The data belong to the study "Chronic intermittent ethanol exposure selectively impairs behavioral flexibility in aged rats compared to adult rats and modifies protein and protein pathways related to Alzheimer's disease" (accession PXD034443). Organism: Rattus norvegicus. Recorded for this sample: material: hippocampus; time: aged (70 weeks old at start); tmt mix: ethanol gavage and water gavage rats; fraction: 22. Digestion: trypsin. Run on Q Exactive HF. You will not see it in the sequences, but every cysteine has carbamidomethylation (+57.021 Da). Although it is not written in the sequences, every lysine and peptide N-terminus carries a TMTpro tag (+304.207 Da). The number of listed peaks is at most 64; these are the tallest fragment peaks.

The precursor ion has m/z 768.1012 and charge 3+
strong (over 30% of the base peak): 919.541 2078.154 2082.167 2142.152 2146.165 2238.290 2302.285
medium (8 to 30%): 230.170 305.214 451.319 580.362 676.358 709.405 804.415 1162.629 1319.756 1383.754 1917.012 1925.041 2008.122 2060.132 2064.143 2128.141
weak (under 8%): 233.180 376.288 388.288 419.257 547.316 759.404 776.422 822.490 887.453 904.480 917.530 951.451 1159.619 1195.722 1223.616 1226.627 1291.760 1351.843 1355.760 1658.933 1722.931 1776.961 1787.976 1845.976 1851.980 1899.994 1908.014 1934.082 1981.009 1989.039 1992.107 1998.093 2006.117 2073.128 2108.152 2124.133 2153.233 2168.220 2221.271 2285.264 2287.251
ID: NQEQM[Oxidation]KPLEEK (0.99)
PTMs: oxidation on M5
Monoisotopic mass: 2301.2820 Da
Cleavages seen: 10 of 10
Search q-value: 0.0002
From protein: 26S proteasome regulatory subunit 4 (Psmc1, P62193)
Protein positions: 81-91
Observed mass: 2301.282 Da
Residues whose order the peaks leave open: none
Marked peaks:
451.319,y1
580.362,y2
709.405,y3
822.490,y4
919.541,y5
1351.843,y6
419.257,b1
547.316,b2
676.358,b3
804.415,b4
951.451,b5
1383.754,b6
1722.931,b9
1851.980,b10
887.453,b5-CH4SO
1319.756,b6-CH4SO
1658.933,b9-CH4SO
1787.976,b10-CH4SO
776.422,a4
1355.760,a6
2302.285,parent
305.214,cleaved tag